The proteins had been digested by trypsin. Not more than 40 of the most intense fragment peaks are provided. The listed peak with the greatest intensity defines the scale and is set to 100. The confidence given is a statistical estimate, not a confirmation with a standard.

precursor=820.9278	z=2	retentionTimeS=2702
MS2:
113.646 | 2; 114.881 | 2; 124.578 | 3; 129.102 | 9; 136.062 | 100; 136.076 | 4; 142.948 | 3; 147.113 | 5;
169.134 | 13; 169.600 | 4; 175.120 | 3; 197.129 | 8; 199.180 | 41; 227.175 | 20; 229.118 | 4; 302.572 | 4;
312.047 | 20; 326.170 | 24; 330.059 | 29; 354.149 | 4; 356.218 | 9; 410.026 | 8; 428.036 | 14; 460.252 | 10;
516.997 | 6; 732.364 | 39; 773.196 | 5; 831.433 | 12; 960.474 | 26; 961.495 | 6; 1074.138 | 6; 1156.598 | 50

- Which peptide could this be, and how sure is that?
  LLEEPVEVSANPSTR
Probability: 0.99

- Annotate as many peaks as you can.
  175.120 -> y1+, 460.252 -> y4+, 732.364 -> y7+, 831.433 -> y8+, 960.474 -> y9+, 1156.598 -> y11+, 227.175 -> b2+, 356.218 -> b3+, 199.180 -> a2+, 169.134 -> int PV-CO, 197.129 -> int PV, 229.118 -> int VE, 326.170 -> int EPV

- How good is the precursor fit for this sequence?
  The calculated m/z equals 820.9281; accordingly, the error equals -0.4 ppm.

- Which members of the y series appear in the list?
  y1, y4, y7, y8, y9 and y11.

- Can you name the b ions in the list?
  b2 and b3.